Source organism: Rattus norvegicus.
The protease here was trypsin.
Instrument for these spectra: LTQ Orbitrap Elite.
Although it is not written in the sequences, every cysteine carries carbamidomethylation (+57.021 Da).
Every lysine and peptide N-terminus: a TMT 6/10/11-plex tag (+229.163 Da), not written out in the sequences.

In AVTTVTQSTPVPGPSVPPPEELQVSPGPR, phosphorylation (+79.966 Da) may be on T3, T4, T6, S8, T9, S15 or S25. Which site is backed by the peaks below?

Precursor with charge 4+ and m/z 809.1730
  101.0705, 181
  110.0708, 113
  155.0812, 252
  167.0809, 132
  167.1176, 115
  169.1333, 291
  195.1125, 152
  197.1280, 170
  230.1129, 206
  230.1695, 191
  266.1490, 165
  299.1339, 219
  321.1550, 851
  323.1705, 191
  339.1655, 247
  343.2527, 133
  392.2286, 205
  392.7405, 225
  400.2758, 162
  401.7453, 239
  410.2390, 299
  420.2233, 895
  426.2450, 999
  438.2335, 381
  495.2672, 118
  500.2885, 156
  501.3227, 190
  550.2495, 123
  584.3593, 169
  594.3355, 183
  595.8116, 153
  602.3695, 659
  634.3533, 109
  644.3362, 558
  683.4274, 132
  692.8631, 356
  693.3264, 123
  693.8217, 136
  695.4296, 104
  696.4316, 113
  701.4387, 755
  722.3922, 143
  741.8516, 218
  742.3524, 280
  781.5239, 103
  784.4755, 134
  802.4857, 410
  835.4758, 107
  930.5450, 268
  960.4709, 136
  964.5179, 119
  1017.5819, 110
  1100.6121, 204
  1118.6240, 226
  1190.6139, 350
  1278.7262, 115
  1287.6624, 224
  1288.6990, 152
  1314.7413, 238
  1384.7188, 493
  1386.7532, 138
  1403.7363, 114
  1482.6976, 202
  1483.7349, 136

Modification at S25 explains y12++ at 693.3264, y13++ at 741.8516 and y13 at 1482.6976; modification at S15 does not. On the basis of y13++ at 741.8516, b9 at 1118.6240 and b11 at 1314.7413, the site that fits is S25, not T9. Checked against y13++ at 741.8516, b9 at 1118.6240 and b11 at 1314.7413: S25 fits, no fit for S8. Modified at S25: AVTTVTQSTPVPGPSVPPPEELQVS[+79.9663]PGPR.

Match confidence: 99%
Identified fragments: Imm-Q (101.0705), internal PG (155.0812), internal PP-CO (167.1176), internal PV-CO (169.1333), internal PP (195.1125), internal PV (197.1280), internal TQ (230.1129), intact tag (230.1695), internal PGPS (339.1655), b2 (400.2758), y4 (426.2450), internal PGPSV (438.2335), y5-H3PO4 (495.2672), b3 (501.3227), internal PPPEE (550.2495), b4-H2O (584.3593), y6-H3PO4 (594.3355), y11-H3PO4++ (595.8116), b4 (602.3695), y12-H3PO4++ (644.3362), b5-H2O (683.4274), y13-H3PO4++ (692.8631), y12++ (693.3264), y12++ isotope (693.8217), b5 (701.4387), y7-H3PO4 (722.3922), y13++ (741.8516), y13++ isotope (742.3524), b6-H2O (784.4755), b6 (802.4857), y8-H3PO4 (835.4758), b7 (930.5450), y18++ (960.4709), y9-H3PO4 (964.5179), b8 (1017.5819), b9-H2O (1100.6121), b9 (1118.6240), y11-H3PO4 (1190.6139), y12-H3PO4 (1287.6624), b11 (1314.7413), y13-H3PO4 (1384.7188), y13 (1482.6976)